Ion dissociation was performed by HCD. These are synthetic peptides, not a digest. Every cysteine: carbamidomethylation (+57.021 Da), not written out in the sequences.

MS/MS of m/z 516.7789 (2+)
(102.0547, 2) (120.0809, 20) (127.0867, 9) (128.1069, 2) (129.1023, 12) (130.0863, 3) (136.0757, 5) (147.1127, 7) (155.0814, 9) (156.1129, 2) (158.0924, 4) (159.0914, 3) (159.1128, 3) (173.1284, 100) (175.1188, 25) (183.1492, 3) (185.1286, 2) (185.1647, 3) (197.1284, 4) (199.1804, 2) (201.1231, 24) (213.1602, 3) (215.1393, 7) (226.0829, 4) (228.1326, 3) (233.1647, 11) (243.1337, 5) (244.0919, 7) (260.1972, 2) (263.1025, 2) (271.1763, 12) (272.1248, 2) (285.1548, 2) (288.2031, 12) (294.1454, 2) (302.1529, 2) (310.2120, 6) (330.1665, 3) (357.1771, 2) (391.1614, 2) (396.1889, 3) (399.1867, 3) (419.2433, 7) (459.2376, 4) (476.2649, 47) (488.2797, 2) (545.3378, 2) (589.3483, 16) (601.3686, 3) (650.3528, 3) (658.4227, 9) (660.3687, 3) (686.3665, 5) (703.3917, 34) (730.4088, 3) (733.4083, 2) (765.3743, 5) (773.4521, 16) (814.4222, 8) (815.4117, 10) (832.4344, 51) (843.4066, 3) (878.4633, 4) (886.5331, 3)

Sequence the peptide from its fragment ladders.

Charge 2+ and m/z 516.7789 put the neutral mass of the precursor at 1031.543 Da.

y ions: C-terminus first, starting mass water plus a proton (19.018):
y1 175.1188: +156.1010 = R
y2 288.2031: +113.0843 = L/I
y3 419.2433: +131.0402 = M
y4 476.2649: +57.0216 = G
y5 589.3483: +113.0834 = L/I
y6 703.3917: +114.0434 = N
y7 832.4344: +129.0427 = E
MH+ - last y ion: 200.12 = a gap that may be L/I + S, or T + V (this step gives no order)

b series, read from the N-terminus, beginning at a proton (1.007):
b2 201.1231: +200.1158 = a gap that may be L/I + S, or T + V (this step gives no order)
b3 330.1665: +129.0434 = E

Reading, N- to C-terminus: <200.1158>ENLGMLR (unresolved stretches are given as masses). Leu and Ile weigh the same, so both are written L.

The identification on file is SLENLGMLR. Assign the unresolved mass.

SL accounts for the 200.1158 gap (calc. 200.116).
Calculated mass 1031.543 Da; observed 1031.543 Da.

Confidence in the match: secure
Fragment assignments:
Imm-E	102.05
y1-NH3	158.09
a2	173.13
y1	175.12
b2	201.12
LE-CO internal	215.14
EN-H2O internal	226.08
NL internal	228.13
LE internal	243.13
EN internal	244.09
y2-NH3	271.18
NLG internal	285.15
y2	288.20
LGM internal	302.15
b3	330.17
LEN internal	357.18
y3	419.24
y4-NH3	459.24
y4	476.26
y5	589.35
y6-NH3	686.37
y6	703.39
y7-H2O	814.42
y7-NH3	815.41
y7	832.43